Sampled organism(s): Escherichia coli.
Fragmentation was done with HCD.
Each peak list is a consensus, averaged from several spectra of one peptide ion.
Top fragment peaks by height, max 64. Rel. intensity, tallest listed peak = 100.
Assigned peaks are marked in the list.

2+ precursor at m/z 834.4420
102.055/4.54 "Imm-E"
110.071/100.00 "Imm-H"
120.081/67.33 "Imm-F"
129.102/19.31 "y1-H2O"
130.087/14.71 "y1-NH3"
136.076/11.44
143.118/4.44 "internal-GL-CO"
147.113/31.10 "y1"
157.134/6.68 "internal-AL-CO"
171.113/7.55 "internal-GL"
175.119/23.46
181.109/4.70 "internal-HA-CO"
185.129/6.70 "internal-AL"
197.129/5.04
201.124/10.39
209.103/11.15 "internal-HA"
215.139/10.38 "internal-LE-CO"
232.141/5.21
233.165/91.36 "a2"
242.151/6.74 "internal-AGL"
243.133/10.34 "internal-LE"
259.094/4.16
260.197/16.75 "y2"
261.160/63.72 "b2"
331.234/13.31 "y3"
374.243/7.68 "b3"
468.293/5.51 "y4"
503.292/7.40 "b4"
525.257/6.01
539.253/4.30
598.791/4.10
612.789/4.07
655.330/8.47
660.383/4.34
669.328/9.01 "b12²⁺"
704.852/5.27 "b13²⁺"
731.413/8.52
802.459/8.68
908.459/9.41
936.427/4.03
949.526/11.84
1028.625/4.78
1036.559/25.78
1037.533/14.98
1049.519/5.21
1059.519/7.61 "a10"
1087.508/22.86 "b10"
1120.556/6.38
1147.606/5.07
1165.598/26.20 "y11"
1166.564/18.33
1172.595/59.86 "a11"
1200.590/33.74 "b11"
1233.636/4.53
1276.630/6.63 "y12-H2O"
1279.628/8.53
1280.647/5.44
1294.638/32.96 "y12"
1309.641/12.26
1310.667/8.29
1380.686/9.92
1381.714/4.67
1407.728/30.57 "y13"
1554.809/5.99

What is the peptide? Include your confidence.
LFLEESFAAGLHALK and a sodium ion in place of a proton (+21.982 Da), position not fixed by the fragments
Conf.: near certain, 99%

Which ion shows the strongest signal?
mz=110.071; ion=Imm-H; description=the immonium ion of histidine

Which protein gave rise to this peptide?
Phosphoserine aminotransferase (serC, P23721), residues 312 to 326.

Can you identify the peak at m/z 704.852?
m/z 704.852 represents b13²⁺, namely the first 13 residues (LFLEESFAAGLHA), charge 2+.

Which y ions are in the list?
y1, y2, y3, y4, y11, y12 and y13.